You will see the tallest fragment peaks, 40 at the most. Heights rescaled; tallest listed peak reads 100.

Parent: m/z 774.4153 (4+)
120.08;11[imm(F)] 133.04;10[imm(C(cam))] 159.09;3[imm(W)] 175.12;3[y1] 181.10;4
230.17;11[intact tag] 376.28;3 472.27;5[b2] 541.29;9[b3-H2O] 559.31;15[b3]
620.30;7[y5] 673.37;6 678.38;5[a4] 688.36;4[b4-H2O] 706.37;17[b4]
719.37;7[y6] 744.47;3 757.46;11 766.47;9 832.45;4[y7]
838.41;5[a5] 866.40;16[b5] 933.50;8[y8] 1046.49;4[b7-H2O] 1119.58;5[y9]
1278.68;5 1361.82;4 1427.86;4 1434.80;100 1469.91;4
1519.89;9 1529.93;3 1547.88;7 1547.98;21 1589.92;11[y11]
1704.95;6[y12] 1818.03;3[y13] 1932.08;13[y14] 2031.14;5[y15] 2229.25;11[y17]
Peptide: [TMT6plex]-NQSFC[Carbamidomethyl]PTVNLDK[TMT6plex]LWTLVSEQTR (99%)
Modified residues: a TMT 6/10/11-plex tag on the N-terminus, carbamidomethylation on C5 and a TMT 6/10/11-plex tag on K12; Theoretical neutral mass: 3093.6323 Da; Precursor mass error: -0.1 ppm; Cleavages seen: 15 of 21; Source protein: Large ribosomal subunit protein uL15 (RPL27A, P46776); Position in protein: 66-87

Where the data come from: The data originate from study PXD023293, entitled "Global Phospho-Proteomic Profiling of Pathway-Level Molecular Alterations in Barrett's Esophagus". Organism: Homo sapiens. The sample: material: esophageal biopsy; multiplexed: Barrett's esophagus, paired adjacent normal and non-Barrett's control biopsies. The peptides result from digestion with trypsin. Recorded on Q Exactive HF-X. Fragments with a clear isotope pattern were recalculated as singly charged ions.